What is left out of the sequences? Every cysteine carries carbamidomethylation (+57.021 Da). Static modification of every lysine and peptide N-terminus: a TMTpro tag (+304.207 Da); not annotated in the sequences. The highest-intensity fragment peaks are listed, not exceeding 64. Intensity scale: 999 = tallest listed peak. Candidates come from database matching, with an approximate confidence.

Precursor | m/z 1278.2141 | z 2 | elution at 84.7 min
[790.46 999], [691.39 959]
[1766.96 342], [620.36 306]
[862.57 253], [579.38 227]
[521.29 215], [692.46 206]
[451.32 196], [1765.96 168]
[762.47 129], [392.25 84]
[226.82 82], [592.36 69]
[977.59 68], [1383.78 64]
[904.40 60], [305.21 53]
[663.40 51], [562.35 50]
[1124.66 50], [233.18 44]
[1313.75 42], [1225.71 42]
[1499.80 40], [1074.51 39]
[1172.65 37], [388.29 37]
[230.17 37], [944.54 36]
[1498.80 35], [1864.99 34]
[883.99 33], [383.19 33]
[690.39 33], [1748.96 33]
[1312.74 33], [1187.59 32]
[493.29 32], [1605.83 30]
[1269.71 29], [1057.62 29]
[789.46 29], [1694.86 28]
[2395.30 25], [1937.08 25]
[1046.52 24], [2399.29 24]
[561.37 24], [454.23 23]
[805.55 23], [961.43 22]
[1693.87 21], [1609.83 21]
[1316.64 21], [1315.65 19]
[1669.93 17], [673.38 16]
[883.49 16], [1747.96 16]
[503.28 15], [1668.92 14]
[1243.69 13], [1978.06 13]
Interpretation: SEVAVPGIDASTFDGIIQK [very high]
Mass error: -0.1 ppm
Share of listed intensity explained: 88%
Bond coverage: 18 of 18
Order not fixed by the main ion series: none
Identified fragments:
305.21	intact tag
383.19	internal-PGID
392.25	b1+
451.32	y1+
454.23	internal-PGIDA
493.29	a2+
503.28	b2-H2O+
521.29	b2+
561.37	y2-H2O+
562.35	y2-NH3+
579.38	y2+
592.36	a3+
620.36	b3+
663.40	a4+
673.38	b4-H2O+
691.39	b4+
692.46	y3+
762.47	a5+
790.46	b5+
805.55	y4+
862.57	y5+
883.49	y14++
883.99	y14++ isotope
944.54	b7+
977.59	y6+
1057.62	b8+
1124.66	y7+
1172.65	b9+
1225.71	y8+
1243.69	b10+
1312.74	y9+
1313.75	y9+ isotope
1383.78	y10+
1498.80	y11+
1499.80	y11+ isotope
1668.92	y13+
1669.93	y13+ isotope
1693.87	b14+
1694.86	b14+ isotope
1747.96	y14-H2O+
1748.96	y14-H2O+ isotope
1765.96	y14+
1766.96	y14+ isotope

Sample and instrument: Digestion protease: trypsin. Spectra from Orbitrap Fusion Lumos.